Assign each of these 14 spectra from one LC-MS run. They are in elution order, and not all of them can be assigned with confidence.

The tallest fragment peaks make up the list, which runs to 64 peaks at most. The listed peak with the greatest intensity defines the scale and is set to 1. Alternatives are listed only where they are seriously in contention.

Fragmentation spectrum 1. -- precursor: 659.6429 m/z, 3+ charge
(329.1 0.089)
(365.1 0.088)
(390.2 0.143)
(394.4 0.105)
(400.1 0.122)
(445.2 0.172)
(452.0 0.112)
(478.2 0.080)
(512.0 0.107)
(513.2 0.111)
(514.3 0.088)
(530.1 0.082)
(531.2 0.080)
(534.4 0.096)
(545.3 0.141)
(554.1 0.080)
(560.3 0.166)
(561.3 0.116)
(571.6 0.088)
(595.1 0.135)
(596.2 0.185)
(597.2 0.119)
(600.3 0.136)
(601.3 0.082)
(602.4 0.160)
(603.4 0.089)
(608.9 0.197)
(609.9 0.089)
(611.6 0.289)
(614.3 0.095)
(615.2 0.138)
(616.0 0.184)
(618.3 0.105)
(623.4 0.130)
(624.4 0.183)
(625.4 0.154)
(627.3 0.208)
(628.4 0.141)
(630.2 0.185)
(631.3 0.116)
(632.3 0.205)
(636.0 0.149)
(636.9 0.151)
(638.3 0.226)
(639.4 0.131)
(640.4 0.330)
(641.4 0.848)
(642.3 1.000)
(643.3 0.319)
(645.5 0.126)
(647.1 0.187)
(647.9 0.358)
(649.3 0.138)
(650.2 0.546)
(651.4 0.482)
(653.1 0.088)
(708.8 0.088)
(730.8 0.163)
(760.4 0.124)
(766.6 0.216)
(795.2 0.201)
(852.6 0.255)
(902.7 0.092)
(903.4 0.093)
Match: GNTDKEDNAEDKVDGLQK at M+1 (prob. 99%)
Mods: none; Monoisotopic mass: 1974.9130 Da
Matched peaks: y4 = 445.2 | y5 = 560.3 | y11 2+ = 608.9 | y13 2+ = 730.8 | y15 2+ = 852.6 | y17 3+ = 640.4 | b7 = 760.4 | b13 2+ = 708.8 | b14 2+ = 766.6 | y6-H2O = 641.4 | b6-H2O = 627.3 | b12-H2O 2+ = 650.2 | y14 2+ or b15 2+ = 795.2

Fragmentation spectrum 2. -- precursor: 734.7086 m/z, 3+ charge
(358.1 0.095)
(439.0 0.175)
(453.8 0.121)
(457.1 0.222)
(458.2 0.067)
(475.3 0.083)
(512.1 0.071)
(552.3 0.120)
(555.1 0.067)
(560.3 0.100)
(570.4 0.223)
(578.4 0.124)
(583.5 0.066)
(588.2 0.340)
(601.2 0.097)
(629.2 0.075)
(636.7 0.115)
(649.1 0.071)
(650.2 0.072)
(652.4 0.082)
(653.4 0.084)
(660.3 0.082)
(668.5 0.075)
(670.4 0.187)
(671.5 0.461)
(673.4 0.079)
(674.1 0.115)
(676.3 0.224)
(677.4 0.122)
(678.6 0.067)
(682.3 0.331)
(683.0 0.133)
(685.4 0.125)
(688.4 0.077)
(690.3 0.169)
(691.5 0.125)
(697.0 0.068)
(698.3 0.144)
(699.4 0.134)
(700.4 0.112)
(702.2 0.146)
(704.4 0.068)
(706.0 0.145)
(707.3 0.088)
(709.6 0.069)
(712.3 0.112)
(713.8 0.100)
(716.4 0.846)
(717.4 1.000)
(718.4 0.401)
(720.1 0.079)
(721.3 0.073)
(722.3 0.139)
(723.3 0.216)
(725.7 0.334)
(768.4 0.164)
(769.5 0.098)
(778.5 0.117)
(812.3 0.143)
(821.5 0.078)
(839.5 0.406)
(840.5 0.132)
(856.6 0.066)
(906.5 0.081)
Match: RPVSGVGDAPGTSN[Deamidated]GATVSSTKR (prob. 45%); RPVSGVGDAPGTSNGATVSSTKR at M+1 (prob. 45%); other (prob. 10%)
Either deamidation, or the instrument picked a heavier isotope.
Matched peaks for the leading candidate: y5 = 578.4 | y7 = 778.5 | y9 = 906.5 | y11 2+ = 555.1 | y14 2+ = 682.3 | y19 3+ = 588.2 | b7 = 653.4 | b8 = 768.4 | b9 = 839.5 | b14 2+ = 649.1 | b19 2+ = 856.6 | y5-H2O = 560.3 | y6-NH3 = 660.3 | b9-H2O = 821.5 | b8 isotope = 769.5 | b9 isotope = 840.5

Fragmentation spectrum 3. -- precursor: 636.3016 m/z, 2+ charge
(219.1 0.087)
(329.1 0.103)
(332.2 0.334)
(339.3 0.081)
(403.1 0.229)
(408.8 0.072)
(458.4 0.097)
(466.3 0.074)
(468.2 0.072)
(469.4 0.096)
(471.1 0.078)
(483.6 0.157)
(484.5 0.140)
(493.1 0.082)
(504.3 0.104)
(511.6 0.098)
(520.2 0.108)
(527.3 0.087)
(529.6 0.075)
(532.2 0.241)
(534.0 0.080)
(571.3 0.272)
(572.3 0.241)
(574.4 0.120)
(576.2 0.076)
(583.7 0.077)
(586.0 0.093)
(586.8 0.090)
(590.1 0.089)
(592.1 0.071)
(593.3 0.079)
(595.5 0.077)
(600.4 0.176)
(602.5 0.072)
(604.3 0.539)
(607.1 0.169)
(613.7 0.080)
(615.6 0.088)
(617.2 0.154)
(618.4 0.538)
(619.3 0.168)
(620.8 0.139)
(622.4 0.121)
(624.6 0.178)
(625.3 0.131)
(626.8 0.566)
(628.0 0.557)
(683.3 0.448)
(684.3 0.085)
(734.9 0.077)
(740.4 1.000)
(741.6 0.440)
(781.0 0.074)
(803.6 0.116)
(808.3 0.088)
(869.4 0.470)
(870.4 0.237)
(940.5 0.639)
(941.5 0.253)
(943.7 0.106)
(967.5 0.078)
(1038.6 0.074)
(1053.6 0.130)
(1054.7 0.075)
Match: M[Oxidation]ALAEGPGAEGPR (prob. 99%)
Mods: oxidation on M1; Monoisotopic mass: 1270.5976 Da
Matched peaks: y3 = 329.1 | y4 = 458.4 | y7 = 683.3 | y8 = 740.4 | y9 = 869.4 | y10 = 940.5 | y11 = 1053.6 | y11 2+ = 527.3 | b2 = 219.1 | b3 = 332.2 | b4 = 403.1 | b5 = 532.2 | b6-H2O = 571.3 | a5 = 504.3 | y7 isotope = 684.3 | y8 isotope = 741.6 | y9 isotope = 870.4 | y10 isotope = 941.5 | y11 isotope = 1054.7

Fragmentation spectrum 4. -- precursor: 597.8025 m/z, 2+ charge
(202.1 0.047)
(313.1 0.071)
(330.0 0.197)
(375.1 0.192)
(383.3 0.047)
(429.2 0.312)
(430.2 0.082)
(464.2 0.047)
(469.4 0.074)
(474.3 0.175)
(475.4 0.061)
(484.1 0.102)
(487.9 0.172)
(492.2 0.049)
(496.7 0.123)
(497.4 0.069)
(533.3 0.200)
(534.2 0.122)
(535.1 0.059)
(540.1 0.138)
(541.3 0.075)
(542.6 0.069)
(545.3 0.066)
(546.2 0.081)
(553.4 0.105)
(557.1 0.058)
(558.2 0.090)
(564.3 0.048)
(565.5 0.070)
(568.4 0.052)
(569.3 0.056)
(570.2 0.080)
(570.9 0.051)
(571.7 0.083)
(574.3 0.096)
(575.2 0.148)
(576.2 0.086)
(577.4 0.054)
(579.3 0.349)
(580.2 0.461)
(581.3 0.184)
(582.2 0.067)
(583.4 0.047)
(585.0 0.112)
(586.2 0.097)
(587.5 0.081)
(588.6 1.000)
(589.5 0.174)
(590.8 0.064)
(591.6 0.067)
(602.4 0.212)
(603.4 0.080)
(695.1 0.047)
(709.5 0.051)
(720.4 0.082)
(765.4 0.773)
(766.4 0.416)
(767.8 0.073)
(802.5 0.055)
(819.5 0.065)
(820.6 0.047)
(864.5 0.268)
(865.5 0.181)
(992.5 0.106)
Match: NSQVYGAVAER at M+1 (prob. 99%)
Mods: none; Monoisotopic mass: 1192.5836 Da
Matched peaks: y3 = 375.1 | y4 = 474.3 | y5 = 545.3 | y6 = 602.4 | y7 = 765.4 | y7 2+ = 383.3 | y8 = 864.5 | y9 = 992.5 | y9 2+ = 496.7 | b2 = 202.1 | b3 = 330.0 | b4 = 429.2 | b7 = 720.4 | y9-H2O 2+ = 487.9 | b3-NH3 = 313.1 | b5-H2O = 574.3 | b5-NH3 = 575.2 | b8-NH3 = 802.5 | a5 = 564.3 | prec-H2O 2+ = 588.6 | b4 isotope = 430.2 | y4 isotope = 475.4 | y6 isotope = 603.4 | y7 isotope = 766.4 | y8 isotope = 865.5

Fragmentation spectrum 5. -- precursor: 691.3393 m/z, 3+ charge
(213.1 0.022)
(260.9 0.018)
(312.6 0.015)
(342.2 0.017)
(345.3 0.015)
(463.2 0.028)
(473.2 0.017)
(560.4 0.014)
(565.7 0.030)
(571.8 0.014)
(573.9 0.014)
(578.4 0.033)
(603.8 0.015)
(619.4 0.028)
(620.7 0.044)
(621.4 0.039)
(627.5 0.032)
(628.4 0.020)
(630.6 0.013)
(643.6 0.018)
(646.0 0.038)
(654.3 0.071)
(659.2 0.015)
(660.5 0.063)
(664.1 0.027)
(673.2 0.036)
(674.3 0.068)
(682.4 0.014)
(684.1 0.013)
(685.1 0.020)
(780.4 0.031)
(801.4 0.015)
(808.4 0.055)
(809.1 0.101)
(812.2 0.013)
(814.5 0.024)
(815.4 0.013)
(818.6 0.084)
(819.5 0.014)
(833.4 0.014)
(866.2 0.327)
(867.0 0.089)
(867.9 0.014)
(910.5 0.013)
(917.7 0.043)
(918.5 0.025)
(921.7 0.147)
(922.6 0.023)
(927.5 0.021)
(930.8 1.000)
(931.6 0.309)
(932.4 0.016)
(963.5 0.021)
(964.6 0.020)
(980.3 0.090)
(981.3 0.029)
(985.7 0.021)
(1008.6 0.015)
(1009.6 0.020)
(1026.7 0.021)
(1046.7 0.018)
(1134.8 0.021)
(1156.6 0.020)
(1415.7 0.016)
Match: IVEN[Deamidated]GQERVEVEEDGQLK (prob. 80%); IVENGQ[Deamidated]ERVEVEEDGQLK (prob. 15%)
Same sequence; the site is what is uncertain.
Matched peaks for the leading candidate: y7 = 818.6 | y8 = 917.7 | y14 2+ = 808.4 | y15 2+ = 866.2 | y16 2+ = 930.8 | y17 2+ = 980.3 | b2 = 213.1 | b8 = 927.5 | b9 = 1026.7 | b10 2+ = 578.4 | b14 2+ = 814.5 | b17 2+ = 963.5 | y16-H2O 2+ = 921.7 | y7 isotope = 819.5 | y8 isotope = 918.5

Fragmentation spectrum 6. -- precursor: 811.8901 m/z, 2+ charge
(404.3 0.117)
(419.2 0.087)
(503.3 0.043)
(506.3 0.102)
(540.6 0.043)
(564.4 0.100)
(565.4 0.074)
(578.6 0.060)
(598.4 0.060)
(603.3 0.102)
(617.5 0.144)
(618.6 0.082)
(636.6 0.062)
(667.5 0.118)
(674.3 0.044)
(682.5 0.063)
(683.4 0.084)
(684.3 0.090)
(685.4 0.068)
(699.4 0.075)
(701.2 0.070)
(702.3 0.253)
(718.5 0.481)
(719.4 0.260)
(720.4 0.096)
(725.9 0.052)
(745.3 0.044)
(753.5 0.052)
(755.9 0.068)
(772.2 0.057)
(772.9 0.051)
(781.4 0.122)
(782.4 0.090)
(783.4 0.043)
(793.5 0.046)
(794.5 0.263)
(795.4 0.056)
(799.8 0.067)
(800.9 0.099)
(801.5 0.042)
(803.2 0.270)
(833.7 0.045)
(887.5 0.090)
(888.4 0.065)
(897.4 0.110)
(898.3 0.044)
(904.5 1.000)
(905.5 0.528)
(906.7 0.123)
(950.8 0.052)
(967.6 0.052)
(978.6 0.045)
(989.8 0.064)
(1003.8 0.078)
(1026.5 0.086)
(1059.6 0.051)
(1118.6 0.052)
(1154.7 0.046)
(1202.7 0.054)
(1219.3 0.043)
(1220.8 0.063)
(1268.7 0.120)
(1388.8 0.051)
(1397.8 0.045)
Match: TSSDN[Deamidated]NVSVTNVSVAK (prob. 55%); TSSDNN[Deamidated]VSVTNVSVAK (prob. 45%)
Same sequence; the site is what is uncertain.
Matched peaks for the leading candidate: y4 = 404.3 | y5 = 503.3 | y6 = 617.5 | y7 = 718.5 | y9 = 904.5 | y10 = 1003.8 | b5 = 506.3 | b6-NH3 = 603.3 | b7-NH3 = 702.3 | b12-NH3 = 1202.7 | b14-NH3 = 1388.8 | b9-H2O or y9-NH3 = 887.5 | prec-H2O 2+ = 803.2

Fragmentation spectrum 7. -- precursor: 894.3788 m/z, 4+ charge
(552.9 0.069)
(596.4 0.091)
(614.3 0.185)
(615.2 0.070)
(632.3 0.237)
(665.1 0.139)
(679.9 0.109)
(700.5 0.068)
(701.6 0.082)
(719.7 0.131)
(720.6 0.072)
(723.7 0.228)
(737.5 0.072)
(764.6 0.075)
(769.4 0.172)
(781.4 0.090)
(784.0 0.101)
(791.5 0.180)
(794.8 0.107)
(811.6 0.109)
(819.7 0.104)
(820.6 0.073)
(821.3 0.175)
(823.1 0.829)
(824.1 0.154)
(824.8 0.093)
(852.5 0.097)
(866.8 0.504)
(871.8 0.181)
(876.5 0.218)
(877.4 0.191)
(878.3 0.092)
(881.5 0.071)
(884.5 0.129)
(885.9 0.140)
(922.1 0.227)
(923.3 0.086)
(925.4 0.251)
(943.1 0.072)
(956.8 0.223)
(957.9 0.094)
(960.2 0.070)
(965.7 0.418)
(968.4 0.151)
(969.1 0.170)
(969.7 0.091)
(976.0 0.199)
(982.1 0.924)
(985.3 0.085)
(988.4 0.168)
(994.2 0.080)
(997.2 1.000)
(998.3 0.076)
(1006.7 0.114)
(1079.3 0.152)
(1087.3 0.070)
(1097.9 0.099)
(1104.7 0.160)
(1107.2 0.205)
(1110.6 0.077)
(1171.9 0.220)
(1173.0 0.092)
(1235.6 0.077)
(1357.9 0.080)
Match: unidentified

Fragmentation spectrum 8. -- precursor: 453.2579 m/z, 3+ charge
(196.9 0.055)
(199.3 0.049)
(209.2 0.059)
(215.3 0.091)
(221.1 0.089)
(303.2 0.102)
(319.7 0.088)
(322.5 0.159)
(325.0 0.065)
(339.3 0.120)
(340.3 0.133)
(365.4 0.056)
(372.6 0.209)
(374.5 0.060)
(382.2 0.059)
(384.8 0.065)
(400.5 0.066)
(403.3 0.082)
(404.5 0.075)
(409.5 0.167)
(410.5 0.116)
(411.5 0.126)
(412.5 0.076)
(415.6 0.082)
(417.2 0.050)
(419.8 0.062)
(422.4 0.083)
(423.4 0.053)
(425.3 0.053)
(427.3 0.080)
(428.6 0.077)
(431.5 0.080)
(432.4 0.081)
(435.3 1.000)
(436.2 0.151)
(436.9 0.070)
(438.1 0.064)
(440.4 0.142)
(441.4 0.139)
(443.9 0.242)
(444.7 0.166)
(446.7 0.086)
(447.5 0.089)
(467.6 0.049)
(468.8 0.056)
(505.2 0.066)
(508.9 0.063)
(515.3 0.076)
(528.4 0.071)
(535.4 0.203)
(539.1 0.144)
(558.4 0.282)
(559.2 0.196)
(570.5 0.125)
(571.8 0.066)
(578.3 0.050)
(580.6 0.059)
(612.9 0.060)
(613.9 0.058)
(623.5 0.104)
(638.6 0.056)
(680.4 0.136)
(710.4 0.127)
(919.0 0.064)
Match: LEVHQLVVHAGR (prob. 98%)
Mods: none; Monoisotopic mass: 1356.7626 Da
Matched peaks: y3 = 303.2 | y5 = 539.1 | y6 = 638.6 | y6 2+ = 319.7 | y9 2+ = 508.9 | y10 2+ = 558.4 | b9 2+ = 528.4 | a2 or y2-NH3 = 215.3 | y4 or y8 2+ = 440.4 | prec-H2O 3+ = 447.5

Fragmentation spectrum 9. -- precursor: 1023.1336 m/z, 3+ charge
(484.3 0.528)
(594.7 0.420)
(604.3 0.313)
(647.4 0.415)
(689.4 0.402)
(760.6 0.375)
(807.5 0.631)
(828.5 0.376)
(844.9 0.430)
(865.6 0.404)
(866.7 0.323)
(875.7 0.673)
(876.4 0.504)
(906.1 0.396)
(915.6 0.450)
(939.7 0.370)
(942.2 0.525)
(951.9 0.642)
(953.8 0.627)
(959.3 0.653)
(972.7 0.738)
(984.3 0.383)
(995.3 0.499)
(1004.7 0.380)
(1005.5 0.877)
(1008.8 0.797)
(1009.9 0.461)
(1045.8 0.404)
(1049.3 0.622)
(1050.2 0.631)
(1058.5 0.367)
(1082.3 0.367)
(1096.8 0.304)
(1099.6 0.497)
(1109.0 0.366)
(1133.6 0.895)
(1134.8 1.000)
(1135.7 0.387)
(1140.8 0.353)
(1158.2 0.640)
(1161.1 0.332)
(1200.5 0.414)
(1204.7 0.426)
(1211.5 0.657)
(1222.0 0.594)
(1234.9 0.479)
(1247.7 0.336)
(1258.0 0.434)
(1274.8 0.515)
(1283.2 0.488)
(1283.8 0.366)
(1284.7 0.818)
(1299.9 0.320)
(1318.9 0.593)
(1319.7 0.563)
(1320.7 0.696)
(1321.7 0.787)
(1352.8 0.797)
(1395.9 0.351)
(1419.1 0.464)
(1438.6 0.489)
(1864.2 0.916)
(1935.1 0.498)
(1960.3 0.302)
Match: DLDSASGPQVSNFTQTVDAPNSM[Oxidation]GLEQNK at M+1 (prob. 70%); DLDSASGPQVSNFTQTVDAP[Oxidation]NSMGLEQNK at M+1 (prob. 5%); other (prob. 25%)
Same sequence; the site is what is uncertain.
Matched peaks for the leading candidate: y10 = 1133.6 | y11 = 1204.7 | y14 2+ = 760.6 | y18 2+ = 1005.5 | y19 2+ = 1049.3 | y22 2+ = 1211.5 | y24 2+ = 1283.2 | y25 2+ = 1318.9

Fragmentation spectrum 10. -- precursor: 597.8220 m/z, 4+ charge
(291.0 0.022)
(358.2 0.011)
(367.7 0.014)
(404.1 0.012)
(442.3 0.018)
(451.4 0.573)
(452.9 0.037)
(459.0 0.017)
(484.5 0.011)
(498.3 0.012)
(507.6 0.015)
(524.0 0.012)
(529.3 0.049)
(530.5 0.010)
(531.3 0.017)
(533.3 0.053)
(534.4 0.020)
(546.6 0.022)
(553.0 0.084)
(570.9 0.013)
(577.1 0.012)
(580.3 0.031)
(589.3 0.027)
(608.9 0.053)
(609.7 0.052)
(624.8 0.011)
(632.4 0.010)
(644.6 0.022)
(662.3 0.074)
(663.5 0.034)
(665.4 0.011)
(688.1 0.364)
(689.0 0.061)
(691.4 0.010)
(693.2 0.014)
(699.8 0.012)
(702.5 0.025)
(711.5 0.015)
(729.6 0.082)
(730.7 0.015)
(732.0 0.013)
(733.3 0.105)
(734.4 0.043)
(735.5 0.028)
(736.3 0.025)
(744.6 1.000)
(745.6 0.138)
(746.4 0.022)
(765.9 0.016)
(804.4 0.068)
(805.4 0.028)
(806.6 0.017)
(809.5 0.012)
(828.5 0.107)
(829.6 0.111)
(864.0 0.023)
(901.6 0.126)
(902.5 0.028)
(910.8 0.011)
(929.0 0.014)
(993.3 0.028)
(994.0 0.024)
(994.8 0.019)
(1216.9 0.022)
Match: ASIPLKDIHVN[Deamidated]GQLPAAEEISGK (prob. 70%); ASIPLKDIHVNGQ[Deamidated]LPAAEEISGK (prob. 5%); other (prob. 25%)
Same sequence; the site is what is uncertain.
Matched peaks for the leading candidate: y5 = 533.3 | y6 = 662.3 | y7 = 733.3 | y8 = 804.4 | y9 = 901.6 | y9 2+ = 451.4 | b13 2+ = 688.1 | b14 2+ = 744.6 | b16 2+ = 828.5 | b16 3+ = 553.0 | b17 2+ = 864.0 | y5 isotope = 534.4 | y7 isotope = 734.4 | y8 isotope = 805.4 | y9 isotope = 902.5

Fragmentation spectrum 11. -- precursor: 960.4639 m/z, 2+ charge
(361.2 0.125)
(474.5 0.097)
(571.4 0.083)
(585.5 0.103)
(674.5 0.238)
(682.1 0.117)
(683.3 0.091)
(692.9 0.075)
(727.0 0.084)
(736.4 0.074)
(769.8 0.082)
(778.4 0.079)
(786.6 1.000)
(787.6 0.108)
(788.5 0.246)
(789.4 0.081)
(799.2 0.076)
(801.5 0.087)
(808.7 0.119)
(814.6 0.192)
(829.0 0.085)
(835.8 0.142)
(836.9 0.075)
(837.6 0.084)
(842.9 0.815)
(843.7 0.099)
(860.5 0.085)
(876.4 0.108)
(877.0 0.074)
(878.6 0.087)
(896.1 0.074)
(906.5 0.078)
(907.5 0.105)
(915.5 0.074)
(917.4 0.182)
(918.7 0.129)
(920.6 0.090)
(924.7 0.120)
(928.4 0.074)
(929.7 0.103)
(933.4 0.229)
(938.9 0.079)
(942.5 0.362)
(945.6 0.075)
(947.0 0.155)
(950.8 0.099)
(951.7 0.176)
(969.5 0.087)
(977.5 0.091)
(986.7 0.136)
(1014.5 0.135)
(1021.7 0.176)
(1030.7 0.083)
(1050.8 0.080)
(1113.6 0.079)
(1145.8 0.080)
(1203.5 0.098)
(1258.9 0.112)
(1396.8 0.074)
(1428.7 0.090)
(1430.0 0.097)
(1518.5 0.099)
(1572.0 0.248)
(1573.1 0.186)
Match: SM[Oxidation]LPSENNIENSLLADR at M+1 (prob. 98%)
Mods: oxidation on M2; Monoisotopic mass: 1917.9102 Da
Matched peaks: y3 = 361.2 | y4 = 474.5 | y6 = 674.5 | y7 = 788.5 | y8 = 917.4 | y9 = 1030.7 | y11 = 1258.9 | y14 = 1572.0 | y14 2+ = 786.6 | y15 2+ = 842.9 | b10-H2O = 1113.6 | b13-NH3 = 1428.7 | y7 isotope = 789.4 | y14 isotope = 1573.1

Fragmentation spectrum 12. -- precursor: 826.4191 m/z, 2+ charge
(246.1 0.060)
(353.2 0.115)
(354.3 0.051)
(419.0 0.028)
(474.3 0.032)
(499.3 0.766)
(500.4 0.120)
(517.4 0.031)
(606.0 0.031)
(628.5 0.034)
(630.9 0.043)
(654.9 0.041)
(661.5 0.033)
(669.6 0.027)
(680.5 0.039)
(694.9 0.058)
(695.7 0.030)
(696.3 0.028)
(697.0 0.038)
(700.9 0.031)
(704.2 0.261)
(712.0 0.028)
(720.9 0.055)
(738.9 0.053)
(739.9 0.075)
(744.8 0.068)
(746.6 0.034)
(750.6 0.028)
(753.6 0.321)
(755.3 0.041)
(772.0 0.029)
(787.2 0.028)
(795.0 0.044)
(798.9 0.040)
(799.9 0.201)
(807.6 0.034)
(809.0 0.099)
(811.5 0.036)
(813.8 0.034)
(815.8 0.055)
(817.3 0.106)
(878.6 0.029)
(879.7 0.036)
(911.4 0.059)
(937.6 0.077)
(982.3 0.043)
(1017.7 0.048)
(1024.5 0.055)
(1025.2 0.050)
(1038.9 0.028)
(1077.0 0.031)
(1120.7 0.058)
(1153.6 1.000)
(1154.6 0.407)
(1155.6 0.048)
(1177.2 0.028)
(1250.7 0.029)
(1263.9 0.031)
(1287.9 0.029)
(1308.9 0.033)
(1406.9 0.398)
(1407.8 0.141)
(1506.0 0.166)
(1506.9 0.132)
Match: TGMLEELHLEPGVVQ (prob. 99%)
Mods: none; Monoisotopic mass: 1650.8287 Da
Matched peaks: y2 = 246.1 | y5 = 499.3 | y6 = 628.5 | y8 = 878.6 | y10 = 1120.7 | b8 = 911.4 | b9 = 1024.5 | b10 = 1153.6 | b11 = 1250.7 | b13 = 1406.9 | b13 2+ = 704.2 | b14 = 1506.0 | b14 2+ = 753.6 | prec-H2O 2+ = 817.3 | y5 isotope = 500.4 | b10 isotope = 1154.6 | b13 isotope = 1407.8 | b14 isotope = 1506.9

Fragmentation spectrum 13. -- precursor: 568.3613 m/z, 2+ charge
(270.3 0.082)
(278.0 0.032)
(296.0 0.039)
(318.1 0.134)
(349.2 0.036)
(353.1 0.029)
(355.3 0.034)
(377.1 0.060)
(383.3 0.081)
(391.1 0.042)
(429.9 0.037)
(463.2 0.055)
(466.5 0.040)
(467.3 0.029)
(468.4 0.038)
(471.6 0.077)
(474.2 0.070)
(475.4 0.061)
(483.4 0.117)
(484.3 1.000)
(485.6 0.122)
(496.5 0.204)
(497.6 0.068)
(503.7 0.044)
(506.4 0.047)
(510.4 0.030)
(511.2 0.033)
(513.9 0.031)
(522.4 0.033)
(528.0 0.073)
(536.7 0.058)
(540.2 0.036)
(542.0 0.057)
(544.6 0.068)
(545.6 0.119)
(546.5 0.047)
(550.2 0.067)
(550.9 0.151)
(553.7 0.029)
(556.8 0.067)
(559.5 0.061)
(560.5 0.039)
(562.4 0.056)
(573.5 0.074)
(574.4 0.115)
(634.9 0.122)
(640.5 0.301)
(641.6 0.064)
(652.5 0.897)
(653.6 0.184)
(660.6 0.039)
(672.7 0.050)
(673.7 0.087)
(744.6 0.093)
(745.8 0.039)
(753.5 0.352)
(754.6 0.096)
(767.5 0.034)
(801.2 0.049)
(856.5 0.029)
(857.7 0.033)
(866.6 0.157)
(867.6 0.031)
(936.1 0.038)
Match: GLVLLRPPASL (prob. 99%)
Mods: none; Monoisotopic mass: 1134.7125 Da
Matched peaks: y5 = 484.3 | y6 = 640.5 | y7 = 753.5 | y8 = 866.6 | y9 2+ = 483.4 | b3 = 270.3 | b4 = 383.3 | b5 = 496.5 | b6 = 652.5 | a4 = 355.3 | a5 = 468.4 | b5 isotope = 497.6 | y6 isotope = 641.6 | b6 isotope = 653.6 | y7 isotope = 754.6 | y8 isotope = 867.6

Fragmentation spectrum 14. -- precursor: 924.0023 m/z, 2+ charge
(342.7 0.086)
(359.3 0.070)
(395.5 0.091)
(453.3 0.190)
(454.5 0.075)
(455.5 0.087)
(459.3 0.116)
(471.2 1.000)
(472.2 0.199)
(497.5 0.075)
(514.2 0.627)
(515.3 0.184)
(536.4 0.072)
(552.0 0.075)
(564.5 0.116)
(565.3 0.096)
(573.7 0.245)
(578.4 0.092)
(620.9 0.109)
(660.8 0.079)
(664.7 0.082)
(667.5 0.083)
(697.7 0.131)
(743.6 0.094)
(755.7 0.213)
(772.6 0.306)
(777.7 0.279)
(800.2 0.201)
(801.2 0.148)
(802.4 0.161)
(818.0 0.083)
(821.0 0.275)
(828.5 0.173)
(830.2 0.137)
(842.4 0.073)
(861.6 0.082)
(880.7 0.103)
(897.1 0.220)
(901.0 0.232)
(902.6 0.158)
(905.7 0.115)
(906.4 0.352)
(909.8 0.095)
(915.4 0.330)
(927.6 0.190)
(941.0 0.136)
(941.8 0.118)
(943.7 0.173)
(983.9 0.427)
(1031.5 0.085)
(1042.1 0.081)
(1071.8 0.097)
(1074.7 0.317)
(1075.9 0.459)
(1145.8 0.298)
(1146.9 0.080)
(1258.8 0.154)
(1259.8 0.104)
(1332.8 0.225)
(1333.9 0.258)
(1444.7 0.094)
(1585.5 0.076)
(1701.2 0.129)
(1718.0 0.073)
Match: RLEDGAEGVFAITQLVK at M+1 (prob. 99%)
Mods: none; Monoisotopic mass: 1844.9996 Da
Matched peaks: y3 = 359.3 | y7 = 772.6 | y10 = 1075.9 | y13 = 1332.8 | b4 = 514.2 | b8 = 828.5 | b9 = 927.6 | b10 = 1074.7 | b11 = 1145.8 | b4-NH3 = 497.5 | b12 or y12-NH3 = 1258.8 | b4 isotope = 515.3 | b11 isotope = 1146.9

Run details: The origin of the sample is Homo sapiens. Peptides were generated by digestion with trypsin. Which instrument and fragmentation? LTQ Orbitrap Velos and CID. Fragments were measured at unit resolution, so match them within 0.5 m/z.